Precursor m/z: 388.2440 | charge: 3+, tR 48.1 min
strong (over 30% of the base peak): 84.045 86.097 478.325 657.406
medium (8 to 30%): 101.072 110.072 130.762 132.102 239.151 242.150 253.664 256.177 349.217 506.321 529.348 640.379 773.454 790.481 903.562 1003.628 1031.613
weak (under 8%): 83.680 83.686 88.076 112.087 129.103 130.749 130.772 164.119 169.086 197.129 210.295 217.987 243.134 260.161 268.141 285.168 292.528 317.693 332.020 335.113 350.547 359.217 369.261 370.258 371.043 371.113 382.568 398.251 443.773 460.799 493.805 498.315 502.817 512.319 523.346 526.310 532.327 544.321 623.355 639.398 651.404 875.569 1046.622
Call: VRLHQRLQL
ID confidence: 0.99
Modified residues: none
Elemental formula: C51H91N19O12
Precursor mass error: +0.6 ppm
Backbone bonds with an ion: 8 of 8
Labelled peaks: imm Q-NH3 (84.045) | imm L/I (86.097) | imm Q (101.072) | imm H (110.072) | imm R-NH3 (112.087) | y(1) (132.102) | b(2)-NH3 (239.151) | y(2)-H2O (242.150) | y(2)-NH3 (243.134) | b(4)^2 (253.664) | b(2) (256.177) | y(2) (260.161) | int(QR) (285.168) | b(5)^2 (317.693) | b(3) (369.261) | precursor-NH3^3 (382.568) | int(QRL) (398.251) | b(7)-NH3^2 (443.773) | a(4) (478.325) | b(4) (506.321) | y(4)-NH3 (512.319) | int(QRLQ) (526.310) | y(4) (529.348) | y(8)^2 (532.327) | y(5)-NH3 (640.379) | y(5) (657.406) | b(6)-NH3 (773.454) | b(6) (790.481) | a(7) (875.569) | b(7) (903.562) | y(8)-NH3 (1046.622)

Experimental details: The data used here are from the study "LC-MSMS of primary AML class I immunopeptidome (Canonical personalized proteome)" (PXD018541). Material from Homo sapiens was analysed. Recorded for this sample: material: leukemic blasts; clinical group: acute myeloid leukemia; extract: MHC class I peptides. Sample preparation did not include digestion with a protease. For these measurements the instrument was Q Exactive HF.